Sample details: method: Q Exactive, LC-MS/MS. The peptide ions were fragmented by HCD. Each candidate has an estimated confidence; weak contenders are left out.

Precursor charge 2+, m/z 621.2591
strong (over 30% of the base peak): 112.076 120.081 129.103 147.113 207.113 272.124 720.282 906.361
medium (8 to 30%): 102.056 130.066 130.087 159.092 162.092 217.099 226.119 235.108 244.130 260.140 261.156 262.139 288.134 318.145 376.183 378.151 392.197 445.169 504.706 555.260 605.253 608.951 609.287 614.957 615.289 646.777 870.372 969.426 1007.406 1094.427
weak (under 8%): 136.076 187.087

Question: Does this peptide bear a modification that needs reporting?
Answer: No, nothing to report.

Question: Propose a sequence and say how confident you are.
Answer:
1. FSTWDNDNDK, 99%

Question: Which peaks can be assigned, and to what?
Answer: 120.081: immonium F | 129.103: y1-H2O | 130.087: y1-NH3 | 147.113: y1 | 159.092: immonium W | 207.113: a2 | 217.099: b2-H2O | 235.108: b2 | 244.130: y2-H2O | 260.140: internal TW-CO | 262.139: y2 | 288.134: internal TW | 318.145: b3-H2O | 376.183: y3 | 445.169: y7-NH3^2 | 605.253: y5 | 720.282: y6 | 906.361: y7 | 1007.406: y8 | 1094.427: y9

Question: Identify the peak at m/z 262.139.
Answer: What appears at m/z 262.139 is y2, namely the last 2 residues (DK), charge 1+.

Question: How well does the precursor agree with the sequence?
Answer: Against the calculated m/z of 621.2571, the error is +3.2 ppm.

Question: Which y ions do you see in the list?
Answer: y1, y2, y3, y5, y6, y7, y8 and y9.